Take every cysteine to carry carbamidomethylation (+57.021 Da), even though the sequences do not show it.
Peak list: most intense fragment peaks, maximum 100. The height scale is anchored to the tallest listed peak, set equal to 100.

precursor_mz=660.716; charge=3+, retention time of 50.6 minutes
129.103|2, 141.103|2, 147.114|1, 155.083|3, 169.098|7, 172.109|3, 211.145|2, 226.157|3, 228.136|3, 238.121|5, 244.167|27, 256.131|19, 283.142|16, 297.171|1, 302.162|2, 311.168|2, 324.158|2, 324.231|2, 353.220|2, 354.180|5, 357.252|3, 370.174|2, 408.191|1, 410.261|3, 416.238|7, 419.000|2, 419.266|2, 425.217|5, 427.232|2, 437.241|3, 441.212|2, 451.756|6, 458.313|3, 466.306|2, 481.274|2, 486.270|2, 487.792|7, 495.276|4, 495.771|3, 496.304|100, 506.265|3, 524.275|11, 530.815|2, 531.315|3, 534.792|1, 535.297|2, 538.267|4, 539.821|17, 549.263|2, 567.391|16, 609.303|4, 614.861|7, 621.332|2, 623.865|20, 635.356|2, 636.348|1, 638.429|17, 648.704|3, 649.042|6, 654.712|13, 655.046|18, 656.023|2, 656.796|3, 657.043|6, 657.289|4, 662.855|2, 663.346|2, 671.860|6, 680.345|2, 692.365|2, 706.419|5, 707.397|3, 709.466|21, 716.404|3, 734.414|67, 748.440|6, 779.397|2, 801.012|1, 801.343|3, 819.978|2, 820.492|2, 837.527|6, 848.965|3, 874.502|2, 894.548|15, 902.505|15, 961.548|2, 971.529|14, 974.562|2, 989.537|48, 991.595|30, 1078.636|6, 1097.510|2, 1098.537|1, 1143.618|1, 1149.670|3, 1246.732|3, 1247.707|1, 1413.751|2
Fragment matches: 147.114 = y1, 244.167 = y2, 357.252 = y3, 567.391 = y5, 638.429 = y6, 709.466 = y7, 837.527 = y8, 419.266 = y8^2, 894.548 = y9, 991.595 = y10, 496.304 = y10^2, 1078.636 = y11, 539.821 = y11^2, 1149.670 = y12, 1246.732 = y13, 623.865 = y13^2, 324.158 = b3, 437.241 = b4, 524.275 = b5, 621.332 = b6, 734.414 = b7, 902.505 = b9, 989.537 = b10, 1143.618 = b12, 1413.751 = b15, 129.103 = y1-H2O, 226.157 = y2-H2O, 820.492 = y8-NH3, 487.792 = y10-NH3^2, 530.815 = y11-H2O^2, 614.861 = y13-H2O^2, 506.265 = b5-H2O, 716.404 = b7-H2O, 971.529 = b10-H2O, 706.419 = a7, 961.548 = a10, 654.712 = precursor-H2O^3, 655.046 = precursor-NH3^3, 141.103 = internal-PA-CO, 155.083 = internal-PG, 169.098 = internal-PA, 211.145 = internal-PI, 238.121 = internal-PAS-H2O, 256.131 = internal-PAS, 283.142 = internal-PGQ, 324.231 = internal-PLL, 353.220 = internal-AAPL, 354.180 = internal-PGQA, 370.174 = internal-SPGQ, 425.217 = internal-PGQAA, 538.267 = internal-PASPGQ
Peptide matches:
1. PPELSPIPASPGQAAPLLPK (confidence 0.99)
Theoretical neutral mass: 1979.1092 Da
Matched intensity: 82%
Protein: NUAK family SNF1-like kinase 2 (NUAK2, Q9H093)
Protein positions: 426-445
Measured neutral mass: 1979.126 Da
Order not fixed by the main ion series: P1-E3, P16-L17

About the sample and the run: Source organism: Homo sapiens. Fragmentation method: HCD.